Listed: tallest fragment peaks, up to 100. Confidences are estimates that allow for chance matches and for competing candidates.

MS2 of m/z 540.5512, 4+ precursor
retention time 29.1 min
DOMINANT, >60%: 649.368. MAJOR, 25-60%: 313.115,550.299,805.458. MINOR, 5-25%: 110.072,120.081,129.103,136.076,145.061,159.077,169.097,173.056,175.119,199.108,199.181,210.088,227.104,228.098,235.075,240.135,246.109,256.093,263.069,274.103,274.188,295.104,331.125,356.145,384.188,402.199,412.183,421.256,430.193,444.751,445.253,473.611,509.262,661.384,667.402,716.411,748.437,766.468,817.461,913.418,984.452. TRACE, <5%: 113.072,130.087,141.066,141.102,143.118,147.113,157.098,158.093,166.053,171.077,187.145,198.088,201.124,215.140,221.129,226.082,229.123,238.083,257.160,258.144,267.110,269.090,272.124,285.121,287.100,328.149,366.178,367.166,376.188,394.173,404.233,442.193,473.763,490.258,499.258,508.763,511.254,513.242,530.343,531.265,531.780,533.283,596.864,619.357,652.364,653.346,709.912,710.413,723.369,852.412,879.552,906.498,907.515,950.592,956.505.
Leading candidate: EDKSPIAPEELALVHNLRK
Probability correct: 0.90
Calculated monoisotopic mass: 2158.1746 Da
Mass error: +0.5 ppm
Explained intensity: 13%
Backbone bonds with an ion: 9 of 18
Source protein: Small ribosomal subunit protein mS29 (DAP3, P51398)
Peak annotations: 110.072 immonium H, 129.103 y(1)-H2O, 130.087 y(1)-NH3, 147.113 y(1), 257.160 y(4)-NH3 2+, 356.145 b(3)-NH3, 442.193 b(4)-H2O, 473.611 y(12) 3+, 530.343 y(4), 596.864 y(10) 2+, 661.384 y(11) 2+, 667.402 y(5), 709.912 y(12) 2+, 710.413 y(12) 2+ iso1, 723.369 b(7)-H2O, 766.468 y(6), 879.552 y(7), 950.592 y(8)
Likely also present: DGTGVVEFVR [z=2] - 173.056 b(2), 175.119 y(1), 274.103 b(3), 274.188 y(2), 331.125 b(4), 421.256 y(3), 430.193 b(5), 550.299 y(4), 649.368 y(5), 748.437 y(6), 805.458 y(7)

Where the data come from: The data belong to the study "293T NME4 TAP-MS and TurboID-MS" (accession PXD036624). The biological source of the sample is Homo sapiens. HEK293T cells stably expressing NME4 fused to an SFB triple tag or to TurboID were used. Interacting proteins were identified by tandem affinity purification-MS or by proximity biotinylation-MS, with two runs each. Conditions of this sample: strain: HEK293T; material: cells; treatment: bait: NME4. Protease: trypsin. Recorded with HCD fragmentation (instrument: Q Exactive HF).